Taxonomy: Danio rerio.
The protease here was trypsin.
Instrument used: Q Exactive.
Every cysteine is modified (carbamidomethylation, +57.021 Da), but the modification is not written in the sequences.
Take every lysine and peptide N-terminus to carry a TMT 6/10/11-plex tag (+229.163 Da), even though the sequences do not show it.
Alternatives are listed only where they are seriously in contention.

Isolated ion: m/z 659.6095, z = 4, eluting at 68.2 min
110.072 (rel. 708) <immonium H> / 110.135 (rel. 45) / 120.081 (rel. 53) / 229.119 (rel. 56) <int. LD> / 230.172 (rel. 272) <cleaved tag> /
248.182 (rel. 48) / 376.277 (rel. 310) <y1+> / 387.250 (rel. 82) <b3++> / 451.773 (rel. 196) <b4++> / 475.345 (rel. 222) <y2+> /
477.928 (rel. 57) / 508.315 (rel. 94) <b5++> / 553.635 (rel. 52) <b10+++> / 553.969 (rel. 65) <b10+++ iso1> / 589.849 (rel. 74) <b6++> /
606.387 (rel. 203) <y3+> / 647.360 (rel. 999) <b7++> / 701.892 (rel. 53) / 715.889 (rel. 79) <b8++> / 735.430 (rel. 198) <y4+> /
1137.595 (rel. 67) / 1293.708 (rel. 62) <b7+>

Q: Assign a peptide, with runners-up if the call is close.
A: {"AKDELYDHLDELEMVK": "99%"}

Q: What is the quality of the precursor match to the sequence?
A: The m/z should be 659.6119 in theory, so the error is -3.6 ppm.

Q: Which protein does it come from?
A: Heat shock 70 kDa protein 4a (hspa4a, Q7ZU46), residues 719 to 734.

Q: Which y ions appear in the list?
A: y1, y2, y3 and y4.

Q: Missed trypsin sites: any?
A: 1 in total, after K2.